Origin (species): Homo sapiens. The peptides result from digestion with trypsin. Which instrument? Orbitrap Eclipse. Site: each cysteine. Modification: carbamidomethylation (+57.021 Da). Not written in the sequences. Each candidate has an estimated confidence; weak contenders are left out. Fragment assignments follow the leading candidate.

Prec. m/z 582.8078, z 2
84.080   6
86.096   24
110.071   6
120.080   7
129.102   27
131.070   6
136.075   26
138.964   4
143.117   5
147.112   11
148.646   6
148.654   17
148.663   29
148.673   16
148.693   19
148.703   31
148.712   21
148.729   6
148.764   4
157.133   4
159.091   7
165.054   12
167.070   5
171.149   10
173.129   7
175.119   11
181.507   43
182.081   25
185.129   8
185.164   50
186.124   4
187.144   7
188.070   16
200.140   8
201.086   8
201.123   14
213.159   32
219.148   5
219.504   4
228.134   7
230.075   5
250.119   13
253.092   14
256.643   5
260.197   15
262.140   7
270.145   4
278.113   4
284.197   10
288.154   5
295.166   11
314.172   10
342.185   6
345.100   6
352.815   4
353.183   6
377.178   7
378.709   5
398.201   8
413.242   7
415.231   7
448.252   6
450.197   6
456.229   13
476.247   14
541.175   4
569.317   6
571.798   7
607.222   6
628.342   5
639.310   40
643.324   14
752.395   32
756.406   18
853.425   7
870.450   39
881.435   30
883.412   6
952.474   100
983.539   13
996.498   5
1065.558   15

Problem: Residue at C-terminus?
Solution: Tyrosine (Y).

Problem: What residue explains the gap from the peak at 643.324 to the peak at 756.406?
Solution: The spacing comes out at 113.082. That corresponds to leucine or isoleucine (L/I), residue mass 113.084.

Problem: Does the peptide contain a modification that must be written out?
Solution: None.

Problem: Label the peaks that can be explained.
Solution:
182.081	y1
295.166	y2
415.231	b4
256.643	b5(2+)
643.324	b6
756.406	b7
378.709	b7(2+)
870.450	b8
983.539	b9
270.145	b3-17
398.201	b4-17
853.425	b8-17
84.080	immonium K-17
86.096	immonium L/I
136.075	immonium Y

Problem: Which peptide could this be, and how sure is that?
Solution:
1. KTGQPMINLY [0.99]

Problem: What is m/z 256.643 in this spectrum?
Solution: The m/z 256.643 peak is b5(2+), meaning the first 5 residues (KTGQP), charge 2+.

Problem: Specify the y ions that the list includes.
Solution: y1 and y2.